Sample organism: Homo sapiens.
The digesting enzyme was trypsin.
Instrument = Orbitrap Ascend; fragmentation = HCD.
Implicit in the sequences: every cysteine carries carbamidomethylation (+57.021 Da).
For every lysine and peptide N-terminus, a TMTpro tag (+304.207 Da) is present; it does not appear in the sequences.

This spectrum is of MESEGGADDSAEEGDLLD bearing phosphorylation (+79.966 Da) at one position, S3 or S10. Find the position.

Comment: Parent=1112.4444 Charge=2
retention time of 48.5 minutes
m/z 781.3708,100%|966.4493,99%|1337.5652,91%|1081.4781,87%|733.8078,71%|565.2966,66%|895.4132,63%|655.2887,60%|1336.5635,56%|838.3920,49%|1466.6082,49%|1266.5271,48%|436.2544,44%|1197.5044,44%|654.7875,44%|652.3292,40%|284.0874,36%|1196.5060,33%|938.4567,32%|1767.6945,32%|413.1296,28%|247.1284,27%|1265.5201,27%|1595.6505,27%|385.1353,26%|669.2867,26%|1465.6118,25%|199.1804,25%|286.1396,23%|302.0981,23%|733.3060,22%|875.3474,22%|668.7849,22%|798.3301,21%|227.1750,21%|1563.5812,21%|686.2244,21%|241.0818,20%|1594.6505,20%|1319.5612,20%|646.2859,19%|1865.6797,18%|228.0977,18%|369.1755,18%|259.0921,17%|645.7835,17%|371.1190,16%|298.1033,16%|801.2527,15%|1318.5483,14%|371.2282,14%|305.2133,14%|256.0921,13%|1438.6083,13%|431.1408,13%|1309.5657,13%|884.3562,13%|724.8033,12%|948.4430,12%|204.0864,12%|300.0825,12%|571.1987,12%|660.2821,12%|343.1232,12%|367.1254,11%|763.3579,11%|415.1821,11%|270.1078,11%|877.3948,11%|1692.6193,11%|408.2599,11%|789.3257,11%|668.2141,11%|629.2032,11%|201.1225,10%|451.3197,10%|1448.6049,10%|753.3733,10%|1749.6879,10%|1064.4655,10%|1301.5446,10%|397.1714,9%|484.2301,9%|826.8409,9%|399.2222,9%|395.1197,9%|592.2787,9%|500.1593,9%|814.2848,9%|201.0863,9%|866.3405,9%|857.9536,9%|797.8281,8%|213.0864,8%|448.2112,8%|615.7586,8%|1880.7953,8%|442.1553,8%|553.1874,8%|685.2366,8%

Ion evidence (b4 at 781.3708, b7 at 966.4493 and b8 at 1081.4781) fits S10, not S3. With the modification at S10, the peptide reads MESEGGADDS(ph)AEEGDLLD.

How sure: near certain, 99%
Ion assignments: 781.37 (b4) | 966.45 (b7) | 1337.57 (b11-H3PO4+i) | 1081.48 (b8) | 565.30 (b2) | 895.41 (b6) | 1336.56 (b11-H3PO4) | 838.39 (b5) | 436.25 (b1) | 1197.50 (b9+i) | 652.33 (b3) | 1196.51 (b9) | 938.46 (a7) | 247.13 (y2) | 1265.52 (b10-H3PO4) | 1595.65 (b13-H3PO4+i) | 1465.61 (b12-H3PO4) | 286.14 (int. GDL) | 302.10 (int. ADD) | 1563.58 (b12) | 1594.65 (b13-H3PO4) | 305.21 (tag ion) | 431.14 (int. EEGD) | 948.44 (b7-H2O) | 763.36 (b4-H2O) | 415.18 (int. EGDL) | 877.39 (b6-H2O) | 1692.62 (b13) | 408.26 (a1) | 753.37 (a4) | 399.22 (int. GDLL)